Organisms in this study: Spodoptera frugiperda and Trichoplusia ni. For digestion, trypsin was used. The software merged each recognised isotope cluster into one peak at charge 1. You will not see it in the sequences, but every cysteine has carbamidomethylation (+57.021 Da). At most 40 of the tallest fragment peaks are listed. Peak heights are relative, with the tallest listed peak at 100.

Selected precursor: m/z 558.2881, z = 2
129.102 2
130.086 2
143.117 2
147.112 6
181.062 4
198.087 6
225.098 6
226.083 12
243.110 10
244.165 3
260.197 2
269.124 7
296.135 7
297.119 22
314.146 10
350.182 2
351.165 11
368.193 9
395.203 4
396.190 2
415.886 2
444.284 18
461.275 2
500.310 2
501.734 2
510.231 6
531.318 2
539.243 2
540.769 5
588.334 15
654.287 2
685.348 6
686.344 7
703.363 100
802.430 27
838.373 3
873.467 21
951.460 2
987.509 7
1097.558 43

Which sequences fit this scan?
* QNAVN[+0.9840]GSPSLK - 0.99

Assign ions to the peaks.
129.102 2 y1-18
130.086 2 y1-17
143.117 2 unassigned
147.112 6 y1
181.062 4 unassigned
198.087 6 unassigned
225.098 6 b2-18
226.083 12 b2-17
243.110 10 b2
244.165 3 unassigned
260.197 2 y2
269.124 7 unassigned
296.135 7 b3-18
297.119 22 b3-17
314.146 10 b3
350.182 2 unassigned
351.165 11 unassigned
368.193 9 unassigned
395.203 4 b4-18
396.190 2 b4-17
415.886 2 unassigned
444.284 18 y4
461.275 2 unassigned
500.310 2 unassigned
501.734 2 unassigned
510.231 6 b5-18
531.318 2 y5
539.243 2 unassigned
540.769 5 unassigned
588.334 15 y6
654.287 2 b7-18
685.348 6 y7-18
686.344 7 y7-17
703.363 100 y7
802.430 27 y8
838.373 3 b9-18
873.467 21 y9
951.460 2 b10-18
987.509 7 y10
1097.558 43 unassigned

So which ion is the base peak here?
Ion: y7. m/z: 703.363. Corresponds to the last 7 residues (NGSPSLK), charge 1+.